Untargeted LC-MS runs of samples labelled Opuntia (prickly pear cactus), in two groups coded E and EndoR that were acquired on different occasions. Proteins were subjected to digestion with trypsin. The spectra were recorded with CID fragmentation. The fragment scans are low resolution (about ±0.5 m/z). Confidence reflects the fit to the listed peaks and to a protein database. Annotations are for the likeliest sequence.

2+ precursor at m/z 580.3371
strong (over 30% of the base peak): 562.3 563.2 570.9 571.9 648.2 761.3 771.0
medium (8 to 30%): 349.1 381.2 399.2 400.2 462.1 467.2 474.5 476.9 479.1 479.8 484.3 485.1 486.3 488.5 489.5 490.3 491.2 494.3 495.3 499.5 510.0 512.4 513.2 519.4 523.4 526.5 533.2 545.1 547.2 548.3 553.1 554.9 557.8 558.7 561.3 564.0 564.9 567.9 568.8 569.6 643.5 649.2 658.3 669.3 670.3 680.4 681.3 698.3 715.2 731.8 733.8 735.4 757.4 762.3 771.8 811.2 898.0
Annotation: 349.1 y3 +SSR | 462.1 y4 +I | 533.2 y5 +A | 648.2 y6 +N[+0.9840] | 761.3 y7 +L | 399.2 b4 | 512.4 b5 +L | 698.3 b7 +N[+0.9840]A | 494.3 b5-H2O | 680.4 b7-H2O | 381.2 b4-H2O or y7^2 | 570.9 precursor-H2O^2 | 649.2 y6 isotope | 762.3 y7 isotope
Possible identities:
#1 LATLLN[+0.9840]AISSR | 0.98
Mods: deamidation on N6 | Formula: C50H90N14O17 | Theoretical neutral mass: 1158.6608 Da | Explained intensity: 29% | Bonds covered: 5 of 10 | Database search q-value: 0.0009